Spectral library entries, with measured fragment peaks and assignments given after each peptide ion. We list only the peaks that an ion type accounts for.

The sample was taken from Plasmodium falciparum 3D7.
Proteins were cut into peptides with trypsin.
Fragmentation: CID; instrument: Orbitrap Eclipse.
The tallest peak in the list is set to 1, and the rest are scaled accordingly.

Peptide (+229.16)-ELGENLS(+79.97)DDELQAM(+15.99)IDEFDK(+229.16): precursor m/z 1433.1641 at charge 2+
658.3608 [0.38] b4
767.4139 [1.00] y4
772.4050 [0.34] b5
882.4406 [0.37] y5
885.4874 [0.28] b6
886.4910 [0.32] b6 iso1
954.5093 [0.35] b7-H3PO4
995.5242 [0.27] y6
1069.5363 [0.93] b8-H3PO4
1167.5212 [0.32] b8
1168.5208 [0.36] b8 iso1
1184.5641 [0.80] b9-H3PO4
1185.5656 [0.96] b9-H3PO4 iso1
1213.5978 [0.35] y8
1214.6024 [0.46] y8 iso1
1282.5421 [0.30] b9
1283.5436 [0.30] b9 iso1
1583.7832 [0.36] y11
1698.8118 [0.30] y12
Confidence in the match: very strong, 99%